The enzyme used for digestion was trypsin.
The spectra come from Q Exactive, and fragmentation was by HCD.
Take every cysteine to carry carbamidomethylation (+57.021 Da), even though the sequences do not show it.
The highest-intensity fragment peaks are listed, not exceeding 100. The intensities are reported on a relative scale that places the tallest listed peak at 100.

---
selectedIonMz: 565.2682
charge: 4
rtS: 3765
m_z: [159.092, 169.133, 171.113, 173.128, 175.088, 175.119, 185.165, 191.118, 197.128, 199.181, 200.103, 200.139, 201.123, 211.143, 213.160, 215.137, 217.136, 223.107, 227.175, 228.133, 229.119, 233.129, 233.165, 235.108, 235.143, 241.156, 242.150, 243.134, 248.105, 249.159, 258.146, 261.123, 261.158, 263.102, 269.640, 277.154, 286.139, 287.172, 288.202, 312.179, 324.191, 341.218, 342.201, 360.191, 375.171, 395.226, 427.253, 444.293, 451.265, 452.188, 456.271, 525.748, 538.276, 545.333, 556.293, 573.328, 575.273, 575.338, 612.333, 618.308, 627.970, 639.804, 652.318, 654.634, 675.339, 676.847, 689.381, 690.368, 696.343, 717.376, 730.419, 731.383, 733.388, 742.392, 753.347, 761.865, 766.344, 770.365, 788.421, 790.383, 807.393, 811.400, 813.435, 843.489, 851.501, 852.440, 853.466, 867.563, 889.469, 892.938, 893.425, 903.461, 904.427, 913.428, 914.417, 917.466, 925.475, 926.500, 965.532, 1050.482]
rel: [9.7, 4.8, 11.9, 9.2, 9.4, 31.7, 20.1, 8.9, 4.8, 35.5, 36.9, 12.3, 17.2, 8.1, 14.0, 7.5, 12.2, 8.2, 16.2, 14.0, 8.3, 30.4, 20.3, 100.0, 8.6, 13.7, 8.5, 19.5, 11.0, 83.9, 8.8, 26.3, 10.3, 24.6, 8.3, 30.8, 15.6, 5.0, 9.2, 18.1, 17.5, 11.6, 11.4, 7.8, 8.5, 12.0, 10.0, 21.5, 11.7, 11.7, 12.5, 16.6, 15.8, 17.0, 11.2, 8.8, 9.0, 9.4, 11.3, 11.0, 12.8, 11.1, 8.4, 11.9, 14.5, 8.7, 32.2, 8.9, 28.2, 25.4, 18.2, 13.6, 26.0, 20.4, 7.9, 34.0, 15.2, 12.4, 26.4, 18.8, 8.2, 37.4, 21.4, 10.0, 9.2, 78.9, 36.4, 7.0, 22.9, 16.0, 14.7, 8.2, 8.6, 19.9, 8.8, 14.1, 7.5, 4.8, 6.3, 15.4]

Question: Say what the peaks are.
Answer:
m/z 175.12: y1
m/z 235.11: a2
m/z 263.10: b2
m/z 269.64: y4^2
m/z 312.18: y2
m/z 324.19: internal-LEV-18
m/z 342.20: internal-LEV
m/z 360.19: internal-PYV
m/z 375.17: y6-17^2
m/z 525.75: y8^2
m/z 538.28: y4
m/z 627.97: y15^3
m/z 639.80: y10^2
m/z 652.32: y5
m/z 696.34: y11^2
m/z 753.35: y12-17^2
m/z 761.87: y12^2
m/z 811.40: y13^2
m/z 892.94: y14^2
m/z 913.43: y7
m/z 1050.48: y8

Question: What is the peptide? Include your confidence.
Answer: DFNPYVMLEVHFNNPEHR
ID confidence: almost certain
Could also be: none

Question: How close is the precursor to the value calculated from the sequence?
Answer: Using the theoretical m/z of 565.2666, one obtains an error of +2.8 ppm.

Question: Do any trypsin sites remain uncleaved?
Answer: No, none.